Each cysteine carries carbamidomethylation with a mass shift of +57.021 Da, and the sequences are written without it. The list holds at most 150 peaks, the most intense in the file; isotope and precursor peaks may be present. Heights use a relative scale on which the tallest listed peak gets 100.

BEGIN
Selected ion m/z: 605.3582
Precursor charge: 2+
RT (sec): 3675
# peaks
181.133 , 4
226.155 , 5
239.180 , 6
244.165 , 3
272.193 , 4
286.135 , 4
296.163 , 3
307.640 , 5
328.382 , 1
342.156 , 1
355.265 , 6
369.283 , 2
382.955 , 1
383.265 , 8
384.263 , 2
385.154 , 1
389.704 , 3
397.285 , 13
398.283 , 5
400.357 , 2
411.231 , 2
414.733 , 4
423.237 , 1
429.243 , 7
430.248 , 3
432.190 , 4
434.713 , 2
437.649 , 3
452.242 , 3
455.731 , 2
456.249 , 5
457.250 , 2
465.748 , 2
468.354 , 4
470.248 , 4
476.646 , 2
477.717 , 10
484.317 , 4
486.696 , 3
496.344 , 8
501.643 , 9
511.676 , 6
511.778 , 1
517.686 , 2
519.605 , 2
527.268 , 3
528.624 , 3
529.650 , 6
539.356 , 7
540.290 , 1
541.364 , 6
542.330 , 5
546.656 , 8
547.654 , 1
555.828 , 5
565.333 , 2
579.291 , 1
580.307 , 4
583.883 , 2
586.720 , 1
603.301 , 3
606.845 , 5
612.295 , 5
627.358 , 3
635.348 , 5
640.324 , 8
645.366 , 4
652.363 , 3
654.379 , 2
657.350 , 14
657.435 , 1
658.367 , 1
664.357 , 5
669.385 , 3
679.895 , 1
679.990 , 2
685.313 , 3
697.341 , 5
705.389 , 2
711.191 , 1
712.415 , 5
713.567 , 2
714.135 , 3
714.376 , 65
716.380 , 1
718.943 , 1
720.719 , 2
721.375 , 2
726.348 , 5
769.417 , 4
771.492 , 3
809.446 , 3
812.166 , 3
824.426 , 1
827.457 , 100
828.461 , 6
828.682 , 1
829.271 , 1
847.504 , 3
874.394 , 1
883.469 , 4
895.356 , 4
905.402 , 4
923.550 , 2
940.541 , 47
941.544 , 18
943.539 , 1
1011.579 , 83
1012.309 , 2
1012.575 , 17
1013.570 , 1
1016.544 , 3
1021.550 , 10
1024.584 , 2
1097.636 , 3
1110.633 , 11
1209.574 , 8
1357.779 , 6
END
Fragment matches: 244.165 [y2], 429.243 [y4], 542.330 [y5], 657.350 [y6], 714.376 [y7], 827.457 [y8], 940.541 [y9], 1011.579 [y10], 1110.633 [y11], 555.828 [y11(2+)], 383.265 [b4], 496.344 [b5], 226.155 [y2-H2O], 411.231 [y4-H2O], 640.324 [y6-NH3], 697.341 [y7-NH3], 809.446 [y8-H2O], 181.133 [b2-H2O], 468.354 [a5], 430.248 [y4 M+1], 828.461 [y8 M+1], 941.544 [y9 M+1], 1012.575 [y10 M+1], 1013.570 [y10 M+2]
Candidate: VVAILGDLQGPK - 0.99
Matched intensity: 58% | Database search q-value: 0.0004 | Neutral mass: 1208.702 Da | Order not shown by the fragments: Q9-G10, P11-K12

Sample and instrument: Protease used: trypsin. Measurements were performed with timsTOF Pro as the instrument.